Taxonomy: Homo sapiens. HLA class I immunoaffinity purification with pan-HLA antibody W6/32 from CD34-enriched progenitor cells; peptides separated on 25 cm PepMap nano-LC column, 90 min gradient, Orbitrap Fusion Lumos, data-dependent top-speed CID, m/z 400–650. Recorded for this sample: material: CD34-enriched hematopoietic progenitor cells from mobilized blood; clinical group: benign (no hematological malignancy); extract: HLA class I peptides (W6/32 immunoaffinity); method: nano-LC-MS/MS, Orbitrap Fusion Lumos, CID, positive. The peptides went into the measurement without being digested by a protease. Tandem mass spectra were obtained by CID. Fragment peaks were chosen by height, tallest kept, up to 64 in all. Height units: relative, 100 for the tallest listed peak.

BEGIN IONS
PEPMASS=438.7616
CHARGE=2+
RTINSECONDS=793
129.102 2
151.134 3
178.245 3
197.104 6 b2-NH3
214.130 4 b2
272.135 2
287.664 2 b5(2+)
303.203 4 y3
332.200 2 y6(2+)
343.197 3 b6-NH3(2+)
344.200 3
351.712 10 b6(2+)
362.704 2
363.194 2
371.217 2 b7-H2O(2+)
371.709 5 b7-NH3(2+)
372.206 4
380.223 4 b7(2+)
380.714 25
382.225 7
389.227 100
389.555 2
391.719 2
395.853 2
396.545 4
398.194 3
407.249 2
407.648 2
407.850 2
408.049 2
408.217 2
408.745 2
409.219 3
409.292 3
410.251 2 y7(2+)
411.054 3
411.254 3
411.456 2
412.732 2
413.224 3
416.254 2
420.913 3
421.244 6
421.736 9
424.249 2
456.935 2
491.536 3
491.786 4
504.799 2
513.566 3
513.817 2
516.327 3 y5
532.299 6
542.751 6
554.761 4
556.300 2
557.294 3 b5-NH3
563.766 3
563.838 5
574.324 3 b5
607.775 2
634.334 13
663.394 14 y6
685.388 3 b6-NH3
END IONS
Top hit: GRFGRKGV [confident]
Calculated monoisotopic mass: 875.5090 Da; Precursor mass error: -0.4 ppm; Cleavages seen: 6 of 7; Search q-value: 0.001; Order not shown by the fragments: G4-R5